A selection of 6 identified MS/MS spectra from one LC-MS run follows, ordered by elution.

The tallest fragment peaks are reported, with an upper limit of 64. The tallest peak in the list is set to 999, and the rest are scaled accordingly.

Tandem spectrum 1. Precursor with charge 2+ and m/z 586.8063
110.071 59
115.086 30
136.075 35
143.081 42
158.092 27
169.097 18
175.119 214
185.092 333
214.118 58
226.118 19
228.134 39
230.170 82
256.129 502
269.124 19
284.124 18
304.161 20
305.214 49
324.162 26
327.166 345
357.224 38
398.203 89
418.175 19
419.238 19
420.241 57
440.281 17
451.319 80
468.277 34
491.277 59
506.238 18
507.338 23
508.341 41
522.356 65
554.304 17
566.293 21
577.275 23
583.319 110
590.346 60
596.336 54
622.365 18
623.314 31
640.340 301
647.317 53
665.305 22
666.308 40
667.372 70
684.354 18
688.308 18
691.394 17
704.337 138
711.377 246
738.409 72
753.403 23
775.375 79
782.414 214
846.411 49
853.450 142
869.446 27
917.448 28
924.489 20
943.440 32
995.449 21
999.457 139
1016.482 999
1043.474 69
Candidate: (+304.21)-YQAAMER
Conf.: good, 90%
PTMs: a TMTpro tag on the N-terminus; Elemental formula: C44[13C]7H82N12[15N]2O15S; Theoretical neutral mass: 1171.5980 Da; Precursor error: +0.0 ppm; Cleavages seen: 6 of 6; Precursor neutral mass: 1171.598 Da; Order taken from the database: none
Peak annotations: 136.075 [immonium Y], 158.092 [y1-NH3], 175.119 [y1], 304.161 [y2], 305.214 [intact tag], 418.175 [y3-NH3], 440.281 [a1], 468.277 [b1], 506.238 [y4], 577.275 [y5], 596.336 [b2], 667.372 [b3], 688.308 [y6-NH3], 738.409 [b4], 869.446 [b5]

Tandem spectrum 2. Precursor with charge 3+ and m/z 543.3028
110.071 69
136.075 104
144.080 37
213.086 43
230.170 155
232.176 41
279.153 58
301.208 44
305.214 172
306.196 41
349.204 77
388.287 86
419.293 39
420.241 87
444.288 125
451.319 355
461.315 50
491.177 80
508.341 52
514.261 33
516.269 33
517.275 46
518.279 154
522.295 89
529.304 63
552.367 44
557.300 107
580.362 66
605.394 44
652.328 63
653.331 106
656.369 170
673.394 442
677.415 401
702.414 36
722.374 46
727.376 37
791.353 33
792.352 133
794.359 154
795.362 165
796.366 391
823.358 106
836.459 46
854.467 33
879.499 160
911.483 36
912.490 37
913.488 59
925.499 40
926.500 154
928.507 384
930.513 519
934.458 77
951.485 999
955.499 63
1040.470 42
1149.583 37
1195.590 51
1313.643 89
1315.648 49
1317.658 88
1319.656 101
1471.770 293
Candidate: (+304.21)-RPDYDPEK(+304.21)
Conf.: firm, 99%
PTMs: a TMTpro tag on the N-terminus and a TMTpro tag on K8; Elemental formula: C60[13C]14H116N14[15N]4O22; Theoretical neutral mass: 1626.8863 Da; Precursor error: +0.2 ppm; Cleavages seen: 6 of 7; Precursor neutral mass: 1626.887 Da; Order taken from the database: P2-D3
Peak annotations: 136.075 [immonium Y], 305.214 [intact tag], 451.319 [y1], 461.315 [b1], 491.177 [int PDYD], 580.362 [y2], 656.369 [b3-NH3], 673.394 [b3], 677.415 [y3], 836.459 [b4], 934.458 [b5-NH3], 951.485 [b5], 955.499 [y5], 1149.583 [y7-H2O]

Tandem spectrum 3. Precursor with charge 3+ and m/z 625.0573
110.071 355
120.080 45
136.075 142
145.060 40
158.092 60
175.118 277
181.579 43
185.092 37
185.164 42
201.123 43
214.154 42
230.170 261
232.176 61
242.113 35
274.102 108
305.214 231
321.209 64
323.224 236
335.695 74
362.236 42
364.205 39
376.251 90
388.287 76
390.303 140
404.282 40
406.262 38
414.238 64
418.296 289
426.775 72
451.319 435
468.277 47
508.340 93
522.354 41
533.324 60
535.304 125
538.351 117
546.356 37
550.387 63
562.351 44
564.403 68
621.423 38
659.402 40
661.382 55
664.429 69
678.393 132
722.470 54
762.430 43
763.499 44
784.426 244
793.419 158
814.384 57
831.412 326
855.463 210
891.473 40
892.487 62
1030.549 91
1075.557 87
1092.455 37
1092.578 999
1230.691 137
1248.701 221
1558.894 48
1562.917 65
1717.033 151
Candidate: (+304.21)-K(+304.21)DTAVELGK(+304.21)
Conf.: good, 90%
PTMs: a TMTpro tag on the N-terminus, a TMTpro tag on K1 and a TMTpro tag on K9; Elemental formula: C65[13C]21H148N14[15N]6O24; Theoretical neutral mass: 1872.1502 Da; Precursor error: -0.1 ppm; Cleavages seen: 5 of 8; Precursor neutral mass: 1872.150 Da; Order taken from the database: K1-D2, T3-V5
Peak annotations: 305.214 [intact tag], 426.775 [b2^2], 451.319 [y1], 508.340 [y2], 562.351 [b5^2], 621.423 [y3]

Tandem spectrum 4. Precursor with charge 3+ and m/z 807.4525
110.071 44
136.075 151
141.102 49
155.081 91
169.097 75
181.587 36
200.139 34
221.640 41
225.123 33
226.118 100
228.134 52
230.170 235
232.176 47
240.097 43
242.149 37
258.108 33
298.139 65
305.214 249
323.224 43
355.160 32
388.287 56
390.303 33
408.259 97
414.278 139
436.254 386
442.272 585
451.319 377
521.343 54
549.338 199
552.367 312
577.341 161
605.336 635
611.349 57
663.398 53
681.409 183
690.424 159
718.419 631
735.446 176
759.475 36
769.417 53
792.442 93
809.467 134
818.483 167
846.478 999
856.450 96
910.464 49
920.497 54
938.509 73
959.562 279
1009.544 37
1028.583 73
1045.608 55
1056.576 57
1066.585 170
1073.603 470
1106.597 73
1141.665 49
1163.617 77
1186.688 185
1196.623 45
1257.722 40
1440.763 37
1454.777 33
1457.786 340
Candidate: (+304.21)-HYLQLNLAGPAEQETK(+304.21)
Conf.: firm, 99%
PTMs: a TMTpro tag on the N-terminus and a TMTpro tag on K16; Elemental formula: C96[13C]14H176N24[15N]4O32; Theoretical neutral mass: 2419.3357 Da; Precursor error: +0.0 ppm; Cleavages seen: 15 of 15; Precursor neutral mass: 2419.336 Da; Order taken from the database: none
Peak annotations: 110.071 [immonium H], 136.075 [immonium Y], 141.102 [int PA-CO], 155.081 [int GP], 169.097 [int PA], 200.139 [int LN-CO], 221.640 [b1^2], 226.118 [int AGP], 228.134 [int LN], 240.097 [int EQ-H2O], 242.149 [int LQ], 258.108 [int EQ], 298.139 [int PAE], 305.214 [intact tag], 355.160 [int GPAE], 414.278 [a1], 442.272 [b1], 451.319 [y1], 552.367 [y2], 577.341 [a2], 605.336 [b2], 663.398 [y3-H2O], 681.409 [y3], 690.424 [a3], 718.419 [b3], 792.442 [y4-NH3], 809.467 [y4], 818.483 [a4], 846.478 [b4], 920.497 [y5-H2O], 938.509 [y5], 959.562 [b5], 1009.544 [y6], 1045.608 [a6], 1056.576 [b6-NH3], 1073.603 [b6], 1106.597 [y7], 1163.617 [y8], 1186.688 [b7], 1257.722 [b8]

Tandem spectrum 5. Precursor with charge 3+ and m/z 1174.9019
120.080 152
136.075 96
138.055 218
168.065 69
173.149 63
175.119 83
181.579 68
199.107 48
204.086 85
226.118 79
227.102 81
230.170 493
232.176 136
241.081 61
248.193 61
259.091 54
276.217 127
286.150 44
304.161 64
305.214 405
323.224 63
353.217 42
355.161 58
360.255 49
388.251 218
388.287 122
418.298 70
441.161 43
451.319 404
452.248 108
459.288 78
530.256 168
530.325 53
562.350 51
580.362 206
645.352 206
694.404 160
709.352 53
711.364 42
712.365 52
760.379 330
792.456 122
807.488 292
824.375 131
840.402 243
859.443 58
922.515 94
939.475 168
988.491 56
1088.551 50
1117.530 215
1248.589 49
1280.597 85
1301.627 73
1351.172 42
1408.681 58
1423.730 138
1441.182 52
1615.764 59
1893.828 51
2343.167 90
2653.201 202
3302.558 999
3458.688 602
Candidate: (+304.21)-M(+15.99)AADDVEEYMIERPEPEFQDLNEK(+304.21)
Conf.: good, 90%
PTMs: a TMTpro tag on the N-terminus, oxidation on M1 and a TMTpro tag on K24; Elemental formula: C140[13C]14H238N32[15N]4O53S2; Theoretical neutral mass: 3521.6827 Da; Precursor error: +0.3 ppm; Cleavages seen: 9 of 23; Precursor neutral mass: 3521.684 Da; Order taken from the database: A2-D4, V6-E15, P16-Q19
Peak annotations: 120.080 [immonium F], 136.075 [immonium Y], 305.214 [intact tag], 451.319 [y1], 452.248 [b1], 459.288 [b2-CH4SO], 530.325 [b3-CH4SO], 562.350 [y2-H2O], 580.362 [y2], 645.352 [b4-CH4SO], 694.404 [y3], 709.352 [b4], 712.365 [y9^2], 760.379 [b5-CH4SO], 807.488 [y4], 824.375 [b5], 859.443 [b6-CH4SO], 922.515 [y5], 988.491 [b7-CH4SO], 1117.530 [b8-CH4SO], 1280.597 [b9-CH4SO], 1423.730 [y9]

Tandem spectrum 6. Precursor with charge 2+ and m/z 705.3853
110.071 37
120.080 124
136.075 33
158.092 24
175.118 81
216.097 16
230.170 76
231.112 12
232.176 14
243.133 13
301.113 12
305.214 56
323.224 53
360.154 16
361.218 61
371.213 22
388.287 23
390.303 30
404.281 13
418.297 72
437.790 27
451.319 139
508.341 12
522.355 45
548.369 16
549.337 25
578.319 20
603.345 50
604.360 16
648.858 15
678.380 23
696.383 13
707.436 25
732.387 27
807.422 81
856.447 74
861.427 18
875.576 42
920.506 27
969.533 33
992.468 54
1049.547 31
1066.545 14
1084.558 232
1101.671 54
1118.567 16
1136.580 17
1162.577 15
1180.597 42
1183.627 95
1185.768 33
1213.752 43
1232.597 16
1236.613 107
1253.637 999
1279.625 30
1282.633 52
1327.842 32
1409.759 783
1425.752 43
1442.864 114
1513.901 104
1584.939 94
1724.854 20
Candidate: (+304.21)-LMEELESVR
Conf.: good, 90%
PTMs: a TMTpro tag on the N-terminus; Elemental formula: C54[13C]7H105N13[15N]2O20S; Theoretical neutral mass: 1408.7557 Da; Precursor error: +0.3 ppm; Cleavages seen: 8 of 8; Precursor neutral mass: 1408.756 Da; Order taken from the database: none
Peak annotations: 158.092 [y1-NH3], 175.118 [y1], 305.214 [intact tag], 361.218 [y3], 390.303 [a1], 418.297 [b1], 549.337 [b2], 603.345 [y5], 678.380 [b3], 696.383 [precursor-H2O^2], 732.387 [y6], 807.422 [b4], 861.427 [y7], 920.506 [b5], 992.468 [y8], 1049.547 [b6], 1118.567 [b7-H2O], 1136.580 [b7], 1409.759 [precursor]

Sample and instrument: Sampled organism(s): Mus musculus. The sample: material: chondrocytes; extract: total protein (unenriched); fraction: 09. Cleavage enzyme: trypsin. The mass spectrometer was Orbitrap Fusion Lumos.